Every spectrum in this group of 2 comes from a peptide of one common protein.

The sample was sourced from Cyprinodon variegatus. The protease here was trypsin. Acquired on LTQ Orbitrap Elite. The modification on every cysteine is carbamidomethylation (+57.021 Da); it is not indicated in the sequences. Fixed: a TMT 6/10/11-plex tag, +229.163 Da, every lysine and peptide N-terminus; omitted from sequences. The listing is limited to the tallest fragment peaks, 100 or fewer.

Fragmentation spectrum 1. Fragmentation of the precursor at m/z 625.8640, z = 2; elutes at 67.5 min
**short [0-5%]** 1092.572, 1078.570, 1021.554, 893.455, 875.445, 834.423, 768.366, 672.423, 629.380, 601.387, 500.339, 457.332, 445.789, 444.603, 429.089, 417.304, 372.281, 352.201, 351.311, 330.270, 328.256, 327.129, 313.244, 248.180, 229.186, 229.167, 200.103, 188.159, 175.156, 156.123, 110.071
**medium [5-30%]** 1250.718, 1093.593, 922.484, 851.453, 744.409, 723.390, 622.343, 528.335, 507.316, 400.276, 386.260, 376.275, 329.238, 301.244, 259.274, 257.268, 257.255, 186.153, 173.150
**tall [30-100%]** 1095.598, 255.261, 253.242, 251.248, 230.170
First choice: VAQTDMK
Reliability: very strong
Ions assigned: whole tag = 230.170, a1 = 301.244, parent = 1250.718, b1 = 329.238, y2 = 507.316, b5 = 744.409, y6 = 922.484, b2 = 400.276, b3 = 528.335, y1 = 376.275, y4 = 723.390, y3 = 622.343, y5 = 851.453, a3 = 500.339, a2 = 372.281, b4 = 629.380, a4 = 601.387, y5-17 = 834.423, b6 = 875.445

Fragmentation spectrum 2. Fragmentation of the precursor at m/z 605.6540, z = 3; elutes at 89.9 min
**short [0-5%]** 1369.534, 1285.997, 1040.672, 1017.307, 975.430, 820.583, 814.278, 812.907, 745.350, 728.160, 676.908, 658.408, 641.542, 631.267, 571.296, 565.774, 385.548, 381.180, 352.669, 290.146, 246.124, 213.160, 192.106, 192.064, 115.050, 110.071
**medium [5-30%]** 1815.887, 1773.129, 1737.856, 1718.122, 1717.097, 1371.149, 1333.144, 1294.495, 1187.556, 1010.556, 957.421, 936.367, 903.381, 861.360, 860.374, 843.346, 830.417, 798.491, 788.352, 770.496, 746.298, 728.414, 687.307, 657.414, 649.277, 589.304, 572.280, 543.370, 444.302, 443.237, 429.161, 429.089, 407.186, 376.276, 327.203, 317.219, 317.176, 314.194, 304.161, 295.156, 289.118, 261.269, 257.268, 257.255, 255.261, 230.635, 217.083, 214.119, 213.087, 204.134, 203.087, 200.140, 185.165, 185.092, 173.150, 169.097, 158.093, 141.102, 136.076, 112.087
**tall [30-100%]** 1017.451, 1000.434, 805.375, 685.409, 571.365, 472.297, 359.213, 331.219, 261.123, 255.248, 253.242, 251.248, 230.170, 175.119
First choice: ELVNLPDTDEERR
Reliability: very strong
Ions assigned: b2 = 472.297, b3 = 571.365, b4 = 685.409, b1 = 359.213, y6 = 805.375, y1 = 175.119, y2 = 331.219, y8 = 1017.451, whole tag = 230.170, y8-17 = 1000.434, y4^2+ = 295.156, a2 = 444.302, PD internal = 213.087, y7-17 = 903.381, a3 = 543.370, a4 = 657.414, y3-17 = 443.237, y6-17 = 788.352, y4-17 = 572.280, y4 = 589.304, y5-17 = 687.307, Imm-R-17 = 112.087, PD-28 internal = 185.092, PDTD internal = 429.161, VN internal = 214.119, a5 = 770.496, y2-17 = 314.194, y3^2+ = 230.635, DT internal = 217.083, LV-28 internal = 185.165, LVN internal = 327.203, y1-17 = 158.093, b5 = 798.491, LV internal = 213.160, y9^2+ = 565.774, y5^2+ = 352.669, y4-18 = 571.296

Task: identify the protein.
Apolipoprotein Bb, tandem duplicate 2 (A0A3Q2C8H7).